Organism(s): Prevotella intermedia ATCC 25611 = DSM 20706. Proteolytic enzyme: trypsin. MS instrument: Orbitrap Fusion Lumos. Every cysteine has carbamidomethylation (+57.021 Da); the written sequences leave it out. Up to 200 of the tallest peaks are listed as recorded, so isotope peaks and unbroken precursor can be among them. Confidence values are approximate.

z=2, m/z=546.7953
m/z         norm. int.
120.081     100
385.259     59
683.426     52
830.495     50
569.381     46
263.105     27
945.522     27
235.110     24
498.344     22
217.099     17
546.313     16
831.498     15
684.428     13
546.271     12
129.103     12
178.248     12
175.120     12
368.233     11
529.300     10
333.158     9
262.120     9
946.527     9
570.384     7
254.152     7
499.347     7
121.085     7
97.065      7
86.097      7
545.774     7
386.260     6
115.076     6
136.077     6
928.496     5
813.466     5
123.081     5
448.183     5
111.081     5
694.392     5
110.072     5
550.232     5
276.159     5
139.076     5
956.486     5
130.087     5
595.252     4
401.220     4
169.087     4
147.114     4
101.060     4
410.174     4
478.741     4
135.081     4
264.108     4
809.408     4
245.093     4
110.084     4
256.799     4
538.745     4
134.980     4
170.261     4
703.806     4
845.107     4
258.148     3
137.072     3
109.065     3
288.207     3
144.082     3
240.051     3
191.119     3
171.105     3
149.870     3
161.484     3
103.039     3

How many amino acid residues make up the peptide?
A total of 9 residues.

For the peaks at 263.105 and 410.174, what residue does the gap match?
The distance between the peaks is 147.069, which fits the residue mass of phenylalanine (F), 147.068.

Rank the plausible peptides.
FDFNALPIR
Posterior probability: 99%

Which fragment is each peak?
86.097 (imm(L/I)) | 120.081 (imm(F)) | 121.085 (imm(F)+i) | 175.120 (y1) | 235.110 (a2) | 245.093 (b2-H2O) | 262.120 (int. FN) | 263.105 (b2) | 264.108 (b2+i) | 288.207 (y2) | 333.158 (int. FNA) | 368.233 (y3-NH3) | 385.259 (y3) | 386.260 (y3+i) | 410.174 (b3) | 448.183 (int. DFNA) | 498.344 (y4) | 499.347 (y4+i) | 569.381 (y5) | 570.384 (y5+i) | 595.252 (b5) | 683.426 (y6) | 684.428 (y6+i) | 813.466 (y7-NH3) | 830.495 (y7) | 831.498 (y7+i) | 928.496 (y8-NH3) | 945.522 (y8) | 946.527 (y8+i)